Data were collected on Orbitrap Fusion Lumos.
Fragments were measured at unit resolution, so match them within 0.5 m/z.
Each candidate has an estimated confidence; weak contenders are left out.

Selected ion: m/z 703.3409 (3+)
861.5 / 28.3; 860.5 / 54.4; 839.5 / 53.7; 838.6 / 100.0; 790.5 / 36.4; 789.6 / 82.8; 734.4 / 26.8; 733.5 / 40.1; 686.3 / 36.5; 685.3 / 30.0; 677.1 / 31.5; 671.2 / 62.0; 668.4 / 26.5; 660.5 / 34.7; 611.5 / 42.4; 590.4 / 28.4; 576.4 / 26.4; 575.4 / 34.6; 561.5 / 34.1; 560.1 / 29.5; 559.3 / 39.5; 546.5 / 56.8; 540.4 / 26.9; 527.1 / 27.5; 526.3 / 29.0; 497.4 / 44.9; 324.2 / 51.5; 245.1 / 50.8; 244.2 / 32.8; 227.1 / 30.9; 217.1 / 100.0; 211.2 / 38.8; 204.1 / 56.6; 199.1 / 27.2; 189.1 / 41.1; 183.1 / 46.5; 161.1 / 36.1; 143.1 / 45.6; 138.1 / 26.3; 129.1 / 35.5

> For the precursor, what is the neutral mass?
Taking the proton mass 1.00728 off the m/z and then multiplying by 3 gives 2107.001 Da.

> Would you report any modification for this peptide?
Yes, modified as follows: phosphorylation on S16.

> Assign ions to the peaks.
244.2 y2
526.3 y4
677.1 y11++
733.5 y12++
838.6 y14++
559.3 y14+++
189.1 b2
129.1 y1-H2O
161.1 a2
671.2 p-H3PO4+++

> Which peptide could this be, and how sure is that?
TSPFPILLSFENHVDS[+79.9663]PK
ID confidence: almost certain